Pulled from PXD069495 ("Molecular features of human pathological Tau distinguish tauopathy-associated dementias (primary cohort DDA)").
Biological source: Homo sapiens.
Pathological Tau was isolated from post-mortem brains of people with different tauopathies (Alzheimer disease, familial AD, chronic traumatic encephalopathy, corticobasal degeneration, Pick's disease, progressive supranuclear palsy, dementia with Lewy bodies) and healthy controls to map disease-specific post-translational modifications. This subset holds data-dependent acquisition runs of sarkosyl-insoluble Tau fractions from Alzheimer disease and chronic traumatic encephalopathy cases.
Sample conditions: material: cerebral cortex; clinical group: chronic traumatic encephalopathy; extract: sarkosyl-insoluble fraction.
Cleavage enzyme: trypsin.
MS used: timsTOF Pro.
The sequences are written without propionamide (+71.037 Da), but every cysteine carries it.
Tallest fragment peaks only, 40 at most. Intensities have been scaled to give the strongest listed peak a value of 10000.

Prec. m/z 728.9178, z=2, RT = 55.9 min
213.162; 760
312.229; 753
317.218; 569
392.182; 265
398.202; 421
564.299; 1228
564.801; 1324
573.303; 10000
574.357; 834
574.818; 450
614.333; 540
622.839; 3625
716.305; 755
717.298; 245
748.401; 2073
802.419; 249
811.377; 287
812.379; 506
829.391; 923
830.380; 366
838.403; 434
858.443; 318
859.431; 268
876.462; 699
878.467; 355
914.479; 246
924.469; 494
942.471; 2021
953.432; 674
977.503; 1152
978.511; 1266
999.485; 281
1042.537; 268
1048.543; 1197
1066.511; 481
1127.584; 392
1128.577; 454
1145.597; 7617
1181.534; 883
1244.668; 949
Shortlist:
1. LVVPATQCGSLIGK (0.99)
Modifications: only the fixed ones; Formula: C64H113N17O19S; Theoretical neutral mass: 1455.8119 Da; Error: +6.2 ppm; Cleavages seen: 8 of 13; Taxon: Homo sapiens
Interpreted peaks: y3 at 317.218, y6 at 574.357, y7 at 748.401, y8 at 876.462, y9 at 977.503, y10 at 1048.543, y11 at 1145.597, y11^2+ at 573.303, y12 at 1244.668, y12^2+ at 622.839, b2 at 213.162, b3 at 312.229, y8-18 at 858.443, y8-17 at 859.431, y11-18 at 1127.584, y11-17 at 1128.577, y11-18^2+ at 564.299, internal-PATQ at 398.202, y11-18^2+ isotope at 564.801, y9 isotope at 978.511
Looks chimeric with: LYDLDNDGYITR (2+, m/z 729.36): b3 at 392.182, y7 at 838.403, y8 at 953.432, y9 at 1066.511